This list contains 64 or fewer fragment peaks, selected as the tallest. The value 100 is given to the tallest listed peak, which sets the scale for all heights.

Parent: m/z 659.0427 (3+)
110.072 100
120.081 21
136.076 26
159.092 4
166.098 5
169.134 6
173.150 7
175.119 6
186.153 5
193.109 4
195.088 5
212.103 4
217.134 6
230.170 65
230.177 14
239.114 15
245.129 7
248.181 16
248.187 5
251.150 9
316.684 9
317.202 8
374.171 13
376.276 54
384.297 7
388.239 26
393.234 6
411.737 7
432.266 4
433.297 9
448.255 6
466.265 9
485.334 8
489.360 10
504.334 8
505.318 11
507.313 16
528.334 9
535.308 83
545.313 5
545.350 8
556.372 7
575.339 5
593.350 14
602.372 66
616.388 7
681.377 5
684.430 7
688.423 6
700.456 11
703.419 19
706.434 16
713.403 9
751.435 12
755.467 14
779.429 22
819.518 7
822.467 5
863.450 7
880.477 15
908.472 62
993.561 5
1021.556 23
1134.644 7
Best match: (tmt)-TTIAC(cam)SLGELPNLK(tmt) (60%); else (tmt)-K(tmt)MTTFEYLINTR (5%)
Neutral mass: 1974.106 Da
Peak labels (top candidate): 230.170 whole tag, 376.276 y1, 432.266 b2, 489.360 y2, 545.350 b3, 616.388 b4, 700.456 y4, 863.450 b6

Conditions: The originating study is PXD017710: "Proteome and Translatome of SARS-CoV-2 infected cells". Sample: Homo sapiens. Recorded for this sample: run type: fraction series; material: cells; fraction: 6. Enzyme used for proteolysis: trypsin. Instrument = Q Exactive HF; fragmentation = HCD.